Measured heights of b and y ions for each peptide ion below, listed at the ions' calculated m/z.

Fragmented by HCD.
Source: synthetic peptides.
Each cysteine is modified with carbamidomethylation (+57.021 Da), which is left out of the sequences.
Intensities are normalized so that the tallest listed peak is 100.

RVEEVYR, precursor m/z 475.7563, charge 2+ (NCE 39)
175.1190;100 = y1 | 256.1768;5 = b2 | 338.1823;11 = y2 | 385.2194;21 = b3 |
437.2507;27 = y3 | 514.2620;96 = b4 | 566.2933;23 = y4 | 613.3304;57 = b5 |
695.3359;43 = y5 | 776.3937;17 = b6 | 794.4043;49 = y6

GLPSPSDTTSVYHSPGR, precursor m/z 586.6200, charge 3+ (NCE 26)
171.1128;7 = b2 | 329.1932;3 = y3 | 416.2252;5 = y4 | 552.7753;3 = y10(2+) |
553.2841;5 = y5 | 610.2888;3 = y11(2+) | 653.8047;5 = y12(2+) | 654.3093;3 = b7 |
702.3311;100 = y13(2+) | 716.3475;5 = y6 | 745.8472;23 = y14(2+) | 794.3735;45 = y15(2+)

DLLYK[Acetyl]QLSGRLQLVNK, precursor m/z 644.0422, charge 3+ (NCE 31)
147.1128;7 = y1 | 229.1183;52 = b2 | 261.1557;24 = y2 | 342.2024;15 = b3 |
360.2242;9 = y3 | 464.2903;7 = y8(2+) | 473.3082;5 = y4 | 507.8064;11 = y9(2+) |
564.3484;15 = y10(2+) | 601.3668;2 = y5 | 628.3777;27 = y11(2+) | 713.4304;60 = y12(2+) |
714.4509;2 = y6 | 729.4092;2 = b12(2+) | 794.9621;100 = y13(2+) | 851.5042;52 = y14(2+) |
927.5734;3 = y8 | 1014.6055;10 = y9 | 1127.6896;8 = y10 | 1255.7480;8 = y11

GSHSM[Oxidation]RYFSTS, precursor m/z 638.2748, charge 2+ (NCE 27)
106.0499;2 = y1 | 207.0975;24 = y2 | 282.1197;31 = b3 | 294.1296;10 = y3 |
369.1517;13 = b4 | 418.1794;13 = b7(2+) | 441.1980;5 = y4 | 491.7136;52 = b8(2+) |
535.2296;56 = b9(2+) | 566.2480;100 = y9(2+) | 585.7535;45 = b10(2+) | 609.7640;9 = y10(2+) |
672.2882;6 = b6 | 760.3624;11 = y6 | 835.3516;15 = b7 | 907.3978;19 = y7 |
982.4200;29 = b8 | 994.4299;67 = y8 | 1069.4520;16 = b9 | 1131.4888;4 = y9

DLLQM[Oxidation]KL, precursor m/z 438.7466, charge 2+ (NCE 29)
132.1019;7 = y1 | 229.1183;70 = b2 | 260.1969;14 = y2 | 324.6911;32 = y5(2+) |
342.2024;7 = b3 | 381.2331;5 = y6(2+) | 407.2323;36 = y3 | 470.2609;2 = b4 |
535.2908;39 = y4 | 617.2963;2 = b5 | 648.3749;100 = y5

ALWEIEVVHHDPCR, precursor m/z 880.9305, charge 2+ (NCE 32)
175.1190;14 = y1 | 371.2078;16 = b3 | 432.2024;100 = y3 | 500.2504;23 = b4 |
547.2293;11 = y4 | 613.3344;4 = b5 | 631.3090;12 = y10(2+) | 684.2882;19 = y5 |
695.8303;5 = y11(2+) | 742.3770;14 = b6 | 788.8699;16 = y12(2+) | 821.3471;39 = y6 |
841.4454;5 = b7 | 920.4155;29 = y7 | 1019.4839;17 = y8 | 1077.5728;5 = b9 |
1148.5266;29 = y9 | 1261.6106;16 = y10 | 1329.6586;19 = b11 | 1390.6532;3 = y11

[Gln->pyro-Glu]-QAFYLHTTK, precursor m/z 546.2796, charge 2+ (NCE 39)
147.1128;61 = y1 | 183.0764;21 = b2 | 243.6372;8 = y4(2+) | 248.1605;42 = y2 |
300.1792;6 = y5(2+) | 330.1448;24 = b3 | 349.2082;100 = y3 | 381.7109;16 = y6(2+) |
455.2451;7 = y7(2+) | 486.2671;80 = y4 | 493.2082;15 = b4 | 599.3511;53 = y5 |
606.2922;2 = b5 | 743.3511;6 = b6 | 762.4145;33 = y6 | 844.3988;2 = b7 |
909.4828;5 = y7